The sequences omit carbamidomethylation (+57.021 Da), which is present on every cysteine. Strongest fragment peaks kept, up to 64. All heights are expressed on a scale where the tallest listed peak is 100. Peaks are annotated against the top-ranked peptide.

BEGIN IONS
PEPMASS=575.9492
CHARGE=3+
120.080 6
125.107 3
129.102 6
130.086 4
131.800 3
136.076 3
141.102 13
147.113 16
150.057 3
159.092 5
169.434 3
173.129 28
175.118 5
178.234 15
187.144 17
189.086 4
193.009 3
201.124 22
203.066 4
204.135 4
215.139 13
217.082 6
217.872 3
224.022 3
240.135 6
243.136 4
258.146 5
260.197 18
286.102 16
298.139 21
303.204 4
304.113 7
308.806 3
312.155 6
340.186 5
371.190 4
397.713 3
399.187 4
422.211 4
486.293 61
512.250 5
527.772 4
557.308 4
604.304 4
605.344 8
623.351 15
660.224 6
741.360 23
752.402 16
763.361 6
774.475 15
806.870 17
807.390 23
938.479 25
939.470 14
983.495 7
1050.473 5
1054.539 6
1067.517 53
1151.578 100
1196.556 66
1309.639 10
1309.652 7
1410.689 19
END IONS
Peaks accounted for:
- 129.102: y1-H2O
- 130.086: y1-NH3
- 147.113: y1
- 159.092: imm(W)
- 173.129: a2
- 187.144: internal TL-CO
- 189.086: internal DT-CO
- 201.124: b2
- 203.066: internal SD
- 215.139: internal TL
- 217.082: internal DT
- 243.136: internal LE
- 260.197: y2
- 286.102: internal SDT-H2O
- 298.139: b3-H2O
- 304.113: internal SDT
- 340.186: internal PEL
- 399.187: b4-H2O
- 486.293: y4
- 605.344: y5-H2O
- 623.351: y5
- 752.402: y6
- 763.361: y12++
- 806.870: y13++
- 938.479: y7
- 1067.517: y8
- 1196.556: y9
- 1309.639: y10
- 1410.689: y11
Proposed peptides:
- LSDTLEEWEHPELK	0.99
PTMs: none | Formula: C77H116N18O27 | Monoisotopic mass: 1724.8257 Da | Cleavages seen: 12 of 13 | Source protein: Nuclear factor of activated T-cells 5 isoform X1 (LOC113501547, A0A7E5WDN2) | Protein positions: 132-145 | Precursor neutral mass: 1724.826 Da | Residues whose order the peaks leave open: P11-E12

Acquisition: Species listed for the study: Spodoptera frugiperda and Trichoplusia ni. Experimental condition: strain: High Five; material: cells; extract: tryptic peptides, high pH reversed-phase prefractionated; method: MaxQuant Andromeda peak list, HCD FTMS. Proteolytic enzyme: trypsin. Fragments with a clear isotope pattern were recalculated as singly charged ions.